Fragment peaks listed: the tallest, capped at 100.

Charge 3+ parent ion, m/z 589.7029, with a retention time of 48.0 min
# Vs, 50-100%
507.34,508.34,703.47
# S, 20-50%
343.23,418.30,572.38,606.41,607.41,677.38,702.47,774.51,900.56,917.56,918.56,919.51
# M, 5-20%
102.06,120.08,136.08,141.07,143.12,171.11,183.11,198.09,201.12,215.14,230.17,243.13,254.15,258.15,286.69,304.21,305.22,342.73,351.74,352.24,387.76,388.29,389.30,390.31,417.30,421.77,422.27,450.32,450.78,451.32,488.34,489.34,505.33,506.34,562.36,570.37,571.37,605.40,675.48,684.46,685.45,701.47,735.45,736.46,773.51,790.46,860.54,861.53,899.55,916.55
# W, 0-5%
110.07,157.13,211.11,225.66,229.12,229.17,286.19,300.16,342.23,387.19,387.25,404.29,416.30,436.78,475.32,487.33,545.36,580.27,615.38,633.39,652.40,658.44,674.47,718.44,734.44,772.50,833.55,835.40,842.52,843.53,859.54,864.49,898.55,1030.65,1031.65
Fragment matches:
y1+: 451.32
y2+: 508.34
y3+: 607.41
y4+: 736.46
b1+: 418.30
b2+: 489.34
b4+: 703.47
b5+: 774.51
b6+: 861.53
b7+: 918.56
b8+: 1031.65
y4-H2O+: 718.44
b3-H2O+: 572.38
b6-H2O+: 843.53
b7-H2O+: 900.56
a1+: 390.31
a4+: 675.48
a6+: 833.55
internal SGL: 258.15
internal GLE: 300.16
immonium E: 102.06
cleaved tag: 305.22
Possible identities:
#1 [TMTpro]-IATLASGLEVGK[TMTpro] 99%
Modified residues: a TMTpro tag on the N-terminus and a TMTpro tag on K12 | Theoretical neutral mass: 1766.0799 Da | Precursor error: +4.0 ppm | Share of listed intensity explained: 40% | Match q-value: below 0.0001 | Measured neutral mass: 1766.087 Da | Order not fixed by the main ion series: T3-L4

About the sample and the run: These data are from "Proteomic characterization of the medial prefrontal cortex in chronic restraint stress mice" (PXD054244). Derived from Mus musculus. Conditions of this sample: material: medial prefrontal cortex. Protein cleavage by trypsin. Instrument of acquisition: Orbitrap Fusion Lumos.